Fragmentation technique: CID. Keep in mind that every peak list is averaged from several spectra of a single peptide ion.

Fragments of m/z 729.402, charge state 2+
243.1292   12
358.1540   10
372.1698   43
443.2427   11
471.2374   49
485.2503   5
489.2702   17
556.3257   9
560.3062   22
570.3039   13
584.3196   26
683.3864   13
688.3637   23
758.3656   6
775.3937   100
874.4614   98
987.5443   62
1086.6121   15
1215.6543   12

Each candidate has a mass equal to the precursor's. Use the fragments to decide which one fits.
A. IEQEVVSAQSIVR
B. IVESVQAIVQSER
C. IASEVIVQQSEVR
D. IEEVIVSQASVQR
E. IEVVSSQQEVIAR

D.

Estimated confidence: 99%
Matched peaks:
| m/z | ion |
|---|---|
| 243.1292 | b2 |
| 358.1540 | int(EEV) |
| 372.1698 | b3 |
| 443.2427 | a4 |
| 471.2374 | b4 |
| 489.2702 | y4 |
| 556.3257 | a5 |
| 560.3062 | y5 |
| 584.3196 | b5 |
| 683.3864 | b6 |
| 688.3637 | y6 |
| 758.3656 | y7-NH3 |
| 775.3937 | y7 |
| 874.4614 | y8 |
| 987.5443 | y9 |
| 1086.6121 | y10 |
| 1215.6543 | y11 |